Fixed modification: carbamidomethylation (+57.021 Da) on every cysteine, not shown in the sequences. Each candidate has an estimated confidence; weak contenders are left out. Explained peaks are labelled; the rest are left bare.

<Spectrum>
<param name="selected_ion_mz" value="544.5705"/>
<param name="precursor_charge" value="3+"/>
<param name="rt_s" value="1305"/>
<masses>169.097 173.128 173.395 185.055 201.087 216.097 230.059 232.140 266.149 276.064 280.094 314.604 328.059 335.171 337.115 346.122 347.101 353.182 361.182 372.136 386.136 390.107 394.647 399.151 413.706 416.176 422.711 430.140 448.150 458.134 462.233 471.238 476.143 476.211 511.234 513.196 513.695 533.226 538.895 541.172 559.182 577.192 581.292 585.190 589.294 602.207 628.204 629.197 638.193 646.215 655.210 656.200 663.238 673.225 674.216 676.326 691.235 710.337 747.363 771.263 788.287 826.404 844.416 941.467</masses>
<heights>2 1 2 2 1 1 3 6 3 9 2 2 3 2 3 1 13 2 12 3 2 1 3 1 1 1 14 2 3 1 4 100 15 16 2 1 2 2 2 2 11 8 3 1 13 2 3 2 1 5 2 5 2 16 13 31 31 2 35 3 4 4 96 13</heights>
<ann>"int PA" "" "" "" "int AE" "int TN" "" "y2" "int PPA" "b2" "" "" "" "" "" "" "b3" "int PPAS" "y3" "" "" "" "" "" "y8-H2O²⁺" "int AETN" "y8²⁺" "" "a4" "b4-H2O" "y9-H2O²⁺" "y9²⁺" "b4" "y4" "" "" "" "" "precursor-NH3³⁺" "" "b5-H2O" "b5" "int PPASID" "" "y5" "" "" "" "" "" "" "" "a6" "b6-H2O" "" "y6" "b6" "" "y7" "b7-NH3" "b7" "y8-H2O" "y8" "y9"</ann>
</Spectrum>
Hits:
1. CDAETNPPASIDEGR (prob. 0.99)
Modified residues: only the fixed ones
Elemental formula: C64H102N20O28S
Theoretical neutral mass: 1630.6893 Da
Bonds covered: 12 of 14

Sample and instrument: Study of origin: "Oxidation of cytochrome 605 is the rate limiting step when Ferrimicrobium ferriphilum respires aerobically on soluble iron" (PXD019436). Derived from Ferrimicrobium acidiphilum DSM 19497. Sample details: run type: fraction series; strain: DSM 19497; material: cells; fraction: basic reverse phase fraction 12. enzyme=trypsin. Instrument and fragmentation method: Orbitrap Fusion, HCD.